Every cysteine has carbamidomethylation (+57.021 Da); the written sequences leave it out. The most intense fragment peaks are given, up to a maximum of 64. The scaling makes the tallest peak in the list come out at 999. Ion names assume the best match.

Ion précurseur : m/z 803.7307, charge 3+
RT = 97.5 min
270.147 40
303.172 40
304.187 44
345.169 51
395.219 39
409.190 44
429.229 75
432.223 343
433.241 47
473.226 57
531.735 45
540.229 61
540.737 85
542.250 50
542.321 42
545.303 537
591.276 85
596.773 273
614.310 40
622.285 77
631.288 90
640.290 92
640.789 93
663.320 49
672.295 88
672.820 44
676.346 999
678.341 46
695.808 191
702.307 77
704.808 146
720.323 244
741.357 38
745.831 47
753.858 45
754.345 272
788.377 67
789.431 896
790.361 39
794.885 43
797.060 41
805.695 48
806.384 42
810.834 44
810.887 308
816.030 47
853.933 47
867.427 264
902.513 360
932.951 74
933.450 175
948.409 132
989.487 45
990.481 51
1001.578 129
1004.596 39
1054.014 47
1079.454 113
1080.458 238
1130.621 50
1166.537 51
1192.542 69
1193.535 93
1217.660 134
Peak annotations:
- 432.223: y3
- 545.303: y4
- 676.346: y5
- 789.431: y6
- 395.219: y6++
- 902.513: y7
- 1001.578: y8
- 1130.621: y9
- 1217.660: y10
- 591.276: b5
- 720.323: b6
- 409.190: b7++
- 948.409: b8
- 1079.454: b9
- 540.229: b9++
- 1192.542: b10
- 596.773: b10++
- 640.290: b11++
- 704.808: b12++
- 754.345: b13++
- 810.887: b14++
- 867.427: b15++
- 932.951: b16++
- 989.487: b17++
- 1054.014: b18++
- 702.307: b6-H2O
- 631.288: b11-H2O++
- 695.808: b12-H2O++
- 745.831: b13-NH3++
- 473.226: int. PMMI
- 640.789: b11++ isotope
- 1193.535: b10 isotope
Peptide matches:
  EFDKAEPMMISEVLLMLEQR [0.99]
Modified residues: none
Formula: C105H173N25O33S3
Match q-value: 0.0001
Observed mass: 2408.170 Da
Stretches of unproven order: E1-A5, Q19-R20

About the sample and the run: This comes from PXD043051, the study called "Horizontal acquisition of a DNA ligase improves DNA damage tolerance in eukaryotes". Sampled organism(s): Adineta vaga. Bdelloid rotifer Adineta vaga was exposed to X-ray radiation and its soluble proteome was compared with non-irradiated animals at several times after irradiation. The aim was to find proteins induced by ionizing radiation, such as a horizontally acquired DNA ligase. Conditions of this sample: material: whole animal soluble protein extract. Enzymatic digestion was performed using trypsin. Spectra from timsTOF Pro.